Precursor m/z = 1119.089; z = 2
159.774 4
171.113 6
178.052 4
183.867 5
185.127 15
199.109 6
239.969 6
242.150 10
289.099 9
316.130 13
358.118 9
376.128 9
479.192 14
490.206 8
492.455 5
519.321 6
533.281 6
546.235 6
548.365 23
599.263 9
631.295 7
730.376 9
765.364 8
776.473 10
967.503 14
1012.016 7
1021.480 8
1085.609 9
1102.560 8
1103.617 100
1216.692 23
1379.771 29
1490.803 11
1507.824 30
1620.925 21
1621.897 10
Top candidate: VAASC(cam)GAIQYIPTELDQVR(+10)K(+8)
Estimated confidence: 0.99
Explained intensity: 70%; Backbone bonds with an ion: 10 of 19; Precursor neutral mass: 2236.163 Da; Residues whose order the peaks leave open: V1-A2, S4-G6, P12-E14, L15-D16, Q17-K20
Assignments: 171.113 b_2+, 185.127 internal AI, 199.109 internal PT, 242.150 b_3+, 289.099 internal C(cam)GA, 376.128 internal ASC(cam)G, 546.235 b_6+, 548.365 y_4+, 599.263 b_7-H2O+, 776.473 y_6+, 1021.480 b_10+, 1085.609 y_9-H2O+, 1103.617 y_9+, 1216.692 y_10+, 1379.771 y_11+, 1490.803 y_12-NH3+, 1507.824 y_12+, 1620.925 y_13+

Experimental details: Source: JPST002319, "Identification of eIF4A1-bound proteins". The sample was sourced from Homo sapiens. Sample details: strain: HEK293; material: cells; extract: streptavidin pulldown; silac mix: light naive cells vs heavy SBP-tagged eIF4A1-expressing cells. Digested with trypsin. Tandem mass spectra were obtained on Q Exactive.